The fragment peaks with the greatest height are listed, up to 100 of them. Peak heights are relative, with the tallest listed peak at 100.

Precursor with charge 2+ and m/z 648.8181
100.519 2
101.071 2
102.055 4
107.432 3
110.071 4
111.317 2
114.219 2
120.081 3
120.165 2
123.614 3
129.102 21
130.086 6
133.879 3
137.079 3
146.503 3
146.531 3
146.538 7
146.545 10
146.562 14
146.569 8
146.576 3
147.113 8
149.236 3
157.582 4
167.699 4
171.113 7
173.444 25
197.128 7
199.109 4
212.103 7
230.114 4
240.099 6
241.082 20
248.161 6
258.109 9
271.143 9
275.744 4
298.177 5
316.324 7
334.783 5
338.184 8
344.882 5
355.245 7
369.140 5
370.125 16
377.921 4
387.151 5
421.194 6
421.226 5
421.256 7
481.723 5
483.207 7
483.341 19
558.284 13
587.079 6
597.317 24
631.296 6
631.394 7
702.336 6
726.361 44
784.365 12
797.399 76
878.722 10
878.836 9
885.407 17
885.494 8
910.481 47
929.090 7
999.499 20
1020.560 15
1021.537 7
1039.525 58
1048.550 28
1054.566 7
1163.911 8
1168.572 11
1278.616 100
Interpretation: QEELAEMKRY
Est. probability: 99%
Formula: C55H89N15O19S
Monoisotopic mass: 1295.6180 Da
Explained intensity: 40%
Bonds covered: 8 of 9
Observed mass: 1295.622 Da
Fragment ions: y2 at 338.184 | y4 at 597.317 | y5 at 726.361 | y6 at 797.399 | y7 at 910.481 | y8 at 1039.525 | y9 at 1168.572 | b2 at 258.109 | b3 at 387.151 | b9(2+) at 558.284 | b2-H2O at 240.099 | b2-NH3 at 241.082 | b3-H2O at 369.140 | b3-NH3 at 370.125 | b4-NH3 at 483.207 | a1 at 101.071 | a2 at 230.114 | immonium E at 102.055

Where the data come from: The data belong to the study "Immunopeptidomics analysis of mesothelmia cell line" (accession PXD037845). Taxon: Homo sapiens. Digestion enzyme: none used. Source instrument: Orbitrap Fusion.